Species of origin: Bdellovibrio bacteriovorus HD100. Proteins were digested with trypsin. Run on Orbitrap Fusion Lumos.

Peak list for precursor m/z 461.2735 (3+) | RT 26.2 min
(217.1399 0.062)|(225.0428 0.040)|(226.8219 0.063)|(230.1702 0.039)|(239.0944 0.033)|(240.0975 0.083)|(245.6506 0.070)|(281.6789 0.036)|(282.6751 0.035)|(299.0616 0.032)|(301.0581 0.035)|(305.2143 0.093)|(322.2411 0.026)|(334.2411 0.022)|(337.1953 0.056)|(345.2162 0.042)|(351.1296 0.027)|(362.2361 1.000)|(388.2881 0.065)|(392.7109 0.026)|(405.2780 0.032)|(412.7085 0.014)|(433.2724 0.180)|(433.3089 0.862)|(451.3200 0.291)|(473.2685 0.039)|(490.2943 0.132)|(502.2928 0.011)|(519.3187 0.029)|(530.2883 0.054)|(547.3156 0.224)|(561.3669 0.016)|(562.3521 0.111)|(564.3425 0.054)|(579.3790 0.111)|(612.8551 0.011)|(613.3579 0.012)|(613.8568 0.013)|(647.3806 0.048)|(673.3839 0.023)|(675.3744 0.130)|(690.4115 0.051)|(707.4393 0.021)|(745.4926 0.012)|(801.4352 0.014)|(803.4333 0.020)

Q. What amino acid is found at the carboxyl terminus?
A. K, that is, lysine.

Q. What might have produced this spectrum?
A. [TMTpro]-QGGQQQK[TMTpro] [confident, 99%]

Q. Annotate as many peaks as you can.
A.
y2-17^2+: 281.6789
intact tag: 305.2143
a1: 405.2780
b1: 433.2724
y1-18: 433.3089
y1: 451.3200
b2-17: 473.2685
b2: 490.2943
a3: 519.3187
b3-17: 530.2883
b3: 547.3156
y2-18: 561.3669
y2-17: 562.3521
y2: 579.3790
a4: 647.3806
b4: 675.3744
y3-17: 690.4115
y3: 707.4393
b5: 803.4333

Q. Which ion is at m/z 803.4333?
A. m/z 803.4333 is labelled b5, which refers to the first 5 residues (QGGQQ), charge 1+.

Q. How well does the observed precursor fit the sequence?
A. The calculated value is m/z 461.2730, and the resulting error is +1.2 ppm.

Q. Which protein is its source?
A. 2Fe-2S ferredoxin-type domain-containing protein (Bd1190, Q6MNQ1), residues 209 to 215.

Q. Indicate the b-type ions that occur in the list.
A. b1, b2, b3, b4 and b5.